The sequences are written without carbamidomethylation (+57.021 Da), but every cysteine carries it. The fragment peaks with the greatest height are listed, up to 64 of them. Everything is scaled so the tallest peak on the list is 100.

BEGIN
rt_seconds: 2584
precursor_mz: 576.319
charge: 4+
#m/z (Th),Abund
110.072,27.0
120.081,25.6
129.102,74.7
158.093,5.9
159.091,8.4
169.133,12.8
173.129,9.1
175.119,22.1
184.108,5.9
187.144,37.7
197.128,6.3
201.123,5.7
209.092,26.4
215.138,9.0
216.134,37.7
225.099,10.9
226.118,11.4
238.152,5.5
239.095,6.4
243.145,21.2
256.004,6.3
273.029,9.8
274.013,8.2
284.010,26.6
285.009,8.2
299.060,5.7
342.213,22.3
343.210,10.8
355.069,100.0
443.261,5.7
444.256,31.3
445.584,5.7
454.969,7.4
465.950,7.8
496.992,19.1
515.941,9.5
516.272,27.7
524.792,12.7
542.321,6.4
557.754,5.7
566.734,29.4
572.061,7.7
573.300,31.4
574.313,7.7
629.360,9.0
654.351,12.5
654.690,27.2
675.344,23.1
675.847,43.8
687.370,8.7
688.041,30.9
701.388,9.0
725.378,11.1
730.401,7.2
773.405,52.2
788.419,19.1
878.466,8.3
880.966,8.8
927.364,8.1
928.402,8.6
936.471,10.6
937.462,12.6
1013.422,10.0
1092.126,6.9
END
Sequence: NKVTVSKPVWDFLSKETPAR
Posterior probability: 0.99
Explained intensity: 39% | Bonds covered: 14 of 19 | Protein match: Probable E3 ubiquitin-protein ligase DTX3 (DTX3, Q8N9I9) | Protein positions: 17-36 | Organism: Homo sapiens | Measured neutral mass: 2301.247 Da | Order taken from the database: N1-K2, P8-V9, W10-D11, F12-L13, P18-A19
Assignments: {"120.081": "F immonium", "158.093": "y1-NH3", "159.091": "W immonium", "175.119": "y1", "226.118": "b2-NH3", "243.145": "b2", "342.213": "b3", "343.210": "y3", "443.261": "b4", "444.256": "y4", "515.941": "y13+++", "516.272": "y9-NH3++", "524.792": "y9++", "542.321": "b5", "572.061": "p-NH3++++", "573.300": "y5", "629.360": "b6", "654.351": "y17+++", "654.690": "y17+++ M+1", "675.344": "y11++", "687.370": "y18+++", "701.388": "y6", "773.405": "y13++", "788.419": "y7", "880.966": "y15++"}

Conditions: Sample source (organism): Homo sapiens. Protein digestion was performed with trypsin. Precursors were fragmented using HCD.